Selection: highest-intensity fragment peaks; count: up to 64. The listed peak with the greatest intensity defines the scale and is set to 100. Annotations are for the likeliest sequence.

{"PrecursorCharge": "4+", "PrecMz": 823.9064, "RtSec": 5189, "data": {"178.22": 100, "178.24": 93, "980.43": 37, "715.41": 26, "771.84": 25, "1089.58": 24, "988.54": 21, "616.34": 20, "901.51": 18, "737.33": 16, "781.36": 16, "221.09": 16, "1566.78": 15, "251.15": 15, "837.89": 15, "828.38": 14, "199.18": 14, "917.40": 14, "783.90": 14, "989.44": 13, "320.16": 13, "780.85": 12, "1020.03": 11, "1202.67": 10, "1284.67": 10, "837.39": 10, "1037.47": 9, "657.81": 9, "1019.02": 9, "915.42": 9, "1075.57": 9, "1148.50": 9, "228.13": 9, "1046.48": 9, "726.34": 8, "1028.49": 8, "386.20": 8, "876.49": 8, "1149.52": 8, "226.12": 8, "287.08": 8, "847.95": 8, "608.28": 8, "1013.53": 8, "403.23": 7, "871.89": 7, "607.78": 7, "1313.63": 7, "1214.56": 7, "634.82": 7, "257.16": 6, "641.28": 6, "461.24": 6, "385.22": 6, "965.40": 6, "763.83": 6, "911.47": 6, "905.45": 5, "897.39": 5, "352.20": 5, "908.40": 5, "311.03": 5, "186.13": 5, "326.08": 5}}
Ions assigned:
| m/z | ion |
|---|---|
| 403.23 | y3 +QQK |
| 616.34 | y5 +NV |
| 715.41 | y6 +V |
| 901.51 | y8 +SV |
| 988.54 | y9 +S |
| 1089.58 | y10 +T |
| 1202.67 | y11 +L |
| 251.15 | b2 +LH |
| 352.20 | b3 +T |
| 641.28 | b6 +SSD |
| 915.42 | b8 +HH |
| 1028.49 | b9 +I |
| 1214.56 | b11 +AD |
| 607.78 | b11(2+) |
| 1313.63 | b12 +V |
| 737.33 | b13(2+) +C(+57.02) |
| 780.85 | b14(2+) +S |
| 837.39 | b15(2+) +L |
| 917.40 | b16(2+) +C(+57.02) |
| 989.44 | b18(2+) +GS |
| 257.16 | y2-H2O |
| 386.20 | y3-NH3 |
| 897.39 | b8-H2O |
| 771.84 | b14-H2O(2+) |
| 828.38 | b15-H2O(2+) |
| 908.40 | b16-H2O(2+) |
| 980.43 | b18-H2O(2+) |
| 228.13 | int. VQ |
| 608.28 | b11(2+) M+1 |
| 781.36 | b14(2+) M+1 |
| 837.89 | b15(2+) M+1 |
First choice: LHTSSDHHIADVC(+57.02)SLC(+57.02)GSLLTSSVVNVQQK
Probability correct: 0.99
Mods: carbamidomethylation on C13 and carbamidomethylation on C16
Formula: C137H226N42O48S2
Calculated monoisotopic mass: 3291.5976 Da
Bonds covered: 19 of 29
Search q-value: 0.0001
Order taken from the database: L1-H2, S4-D6, A10-D11, G17-S18, S23-V24, N26-V27, Q28-K30

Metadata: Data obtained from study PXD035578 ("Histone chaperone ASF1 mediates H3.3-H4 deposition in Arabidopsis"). Taxonomy: Arabidopsis thaliana. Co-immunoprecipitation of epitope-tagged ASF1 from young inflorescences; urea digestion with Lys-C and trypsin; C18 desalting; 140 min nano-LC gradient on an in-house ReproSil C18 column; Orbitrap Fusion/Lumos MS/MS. Sample details: strain: Col-0; method: IP-MS, 140 min gradient, Orbitrap. Digestion protease: trypsin. Dissociation method: HCD.